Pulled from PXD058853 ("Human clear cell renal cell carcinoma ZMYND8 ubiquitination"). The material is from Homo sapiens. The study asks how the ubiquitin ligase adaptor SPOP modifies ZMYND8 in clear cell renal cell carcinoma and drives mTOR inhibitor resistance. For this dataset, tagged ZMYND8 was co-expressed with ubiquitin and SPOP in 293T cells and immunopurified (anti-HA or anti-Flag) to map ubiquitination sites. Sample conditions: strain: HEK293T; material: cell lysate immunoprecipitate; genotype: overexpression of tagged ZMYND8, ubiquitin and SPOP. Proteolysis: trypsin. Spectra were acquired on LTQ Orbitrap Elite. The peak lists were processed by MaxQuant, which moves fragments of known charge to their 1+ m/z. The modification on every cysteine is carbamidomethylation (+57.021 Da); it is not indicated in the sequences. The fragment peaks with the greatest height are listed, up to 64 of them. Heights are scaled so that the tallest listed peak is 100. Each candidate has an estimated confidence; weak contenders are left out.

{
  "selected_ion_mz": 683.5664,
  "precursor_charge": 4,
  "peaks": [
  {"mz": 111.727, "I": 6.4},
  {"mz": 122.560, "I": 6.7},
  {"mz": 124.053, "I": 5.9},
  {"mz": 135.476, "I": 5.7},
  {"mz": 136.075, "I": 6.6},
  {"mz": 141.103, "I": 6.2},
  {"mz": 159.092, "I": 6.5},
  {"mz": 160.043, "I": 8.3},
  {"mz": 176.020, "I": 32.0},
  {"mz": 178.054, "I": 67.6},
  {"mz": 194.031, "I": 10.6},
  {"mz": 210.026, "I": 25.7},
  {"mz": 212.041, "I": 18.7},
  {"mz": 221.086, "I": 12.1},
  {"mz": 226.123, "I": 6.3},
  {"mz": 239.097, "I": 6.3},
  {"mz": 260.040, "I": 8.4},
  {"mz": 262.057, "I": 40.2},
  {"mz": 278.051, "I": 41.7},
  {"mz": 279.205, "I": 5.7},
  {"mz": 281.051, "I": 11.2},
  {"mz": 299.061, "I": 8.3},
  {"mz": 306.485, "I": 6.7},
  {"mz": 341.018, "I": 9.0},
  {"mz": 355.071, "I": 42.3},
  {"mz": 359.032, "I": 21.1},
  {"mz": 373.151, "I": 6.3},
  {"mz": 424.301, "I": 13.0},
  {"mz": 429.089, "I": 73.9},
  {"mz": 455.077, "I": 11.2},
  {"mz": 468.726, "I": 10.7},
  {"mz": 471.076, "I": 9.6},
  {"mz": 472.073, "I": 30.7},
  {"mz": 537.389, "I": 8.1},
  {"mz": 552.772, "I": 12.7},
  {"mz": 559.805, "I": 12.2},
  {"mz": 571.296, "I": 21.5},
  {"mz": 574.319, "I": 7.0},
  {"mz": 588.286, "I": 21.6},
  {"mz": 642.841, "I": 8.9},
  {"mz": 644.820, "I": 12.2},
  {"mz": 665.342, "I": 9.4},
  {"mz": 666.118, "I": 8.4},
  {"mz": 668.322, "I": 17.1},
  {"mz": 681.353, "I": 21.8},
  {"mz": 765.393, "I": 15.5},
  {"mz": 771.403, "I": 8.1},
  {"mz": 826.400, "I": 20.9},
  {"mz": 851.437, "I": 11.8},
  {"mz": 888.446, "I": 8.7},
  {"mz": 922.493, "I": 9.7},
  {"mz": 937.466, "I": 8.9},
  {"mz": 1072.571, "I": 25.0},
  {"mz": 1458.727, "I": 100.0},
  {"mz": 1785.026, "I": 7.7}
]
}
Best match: KPGHGIADCPAALENQDMGTGICYR
Probability: 90%
Molecular formula: C113H179N35O38S3 | Monoisotopic mass: 2730.2312 Da | Share of listed intensity explained: 11% | Bond coverage: 6 of 24 | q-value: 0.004 | Protein: Zinc finger CCHC domain-containing protein 9 (ZCCHC9, Q8N567) | Position in protein: 135-159 | Observed mass: 2730.236 Da
Labelled peaks:
m/z 588.29: b12++
m/z 826.40: y7
m/z 668.32: y5
m/z 552.77: b11++
m/z 644.82: b13++
m/z 468.73: b9++
m/z 136.08: immonium Y